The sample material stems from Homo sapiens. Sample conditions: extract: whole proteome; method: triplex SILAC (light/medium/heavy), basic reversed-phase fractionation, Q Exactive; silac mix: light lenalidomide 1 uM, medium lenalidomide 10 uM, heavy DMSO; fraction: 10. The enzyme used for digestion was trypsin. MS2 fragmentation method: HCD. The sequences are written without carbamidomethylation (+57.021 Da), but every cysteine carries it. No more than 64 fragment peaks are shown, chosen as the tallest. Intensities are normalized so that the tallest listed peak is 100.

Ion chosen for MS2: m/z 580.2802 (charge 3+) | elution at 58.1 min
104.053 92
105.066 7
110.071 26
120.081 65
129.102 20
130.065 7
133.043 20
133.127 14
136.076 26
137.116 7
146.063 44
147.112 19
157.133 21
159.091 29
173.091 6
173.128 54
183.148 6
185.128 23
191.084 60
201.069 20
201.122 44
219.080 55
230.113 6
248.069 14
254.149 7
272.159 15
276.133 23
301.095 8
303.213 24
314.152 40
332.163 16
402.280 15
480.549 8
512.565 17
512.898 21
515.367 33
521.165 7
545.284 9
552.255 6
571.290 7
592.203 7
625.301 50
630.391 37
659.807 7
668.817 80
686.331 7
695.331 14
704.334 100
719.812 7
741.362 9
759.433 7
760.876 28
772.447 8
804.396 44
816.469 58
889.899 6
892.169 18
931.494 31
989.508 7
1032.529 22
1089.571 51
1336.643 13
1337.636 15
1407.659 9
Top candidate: MSLASCGTDWDIVRK (99%)
Modified residues: only the fixed ones; Share of listed intensity explained: 75%; Bonds covered: 14 of 14; Protein's organism: Homo sapiens; Measured neutral mass: 1737.819 Da; Order not shown by the fragments: none
Ion assignments: y1 +K at 147.112, y2 +R at 303.213, y3 +V at 402.280, y4 +I at 515.367, y5 +D at 630.391, y6 +W at 816.469, y7 +D at 931.494, y8 +T at 1032.529, y9 +G at 1089.571, y9 2+ at 545.284, y10 2+ +C at 625.301, y11 +S at 1336.643, y11 2+ at 668.817, y12 +A at 1407.659, y12 2+ at 704.334, y13 2+ +L at 760.876, y14 2+ +S at 804.396, b2 +MS at 219.080, b3 +L at 332.163, y1-H2O at 129.102, y11-H2O 2+ at 659.807, y12-H2O 2+ at 695.331, b2-H2O at 201.069, b3-H2O at 314.152, a2 at 191.084, int(LA-CO) at 157.133, int(SL-CO) at 173.128, int(LA) at 185.128, int(SL) at 201.122, int(SC) at 248.069, int(SLA-H2O) at 254.149, int(SLA) at 272.159, Imm-M at 104.053, Imm-C(cam) at 133.043, Imm-W at 159.091, y11 isotope at 1337.636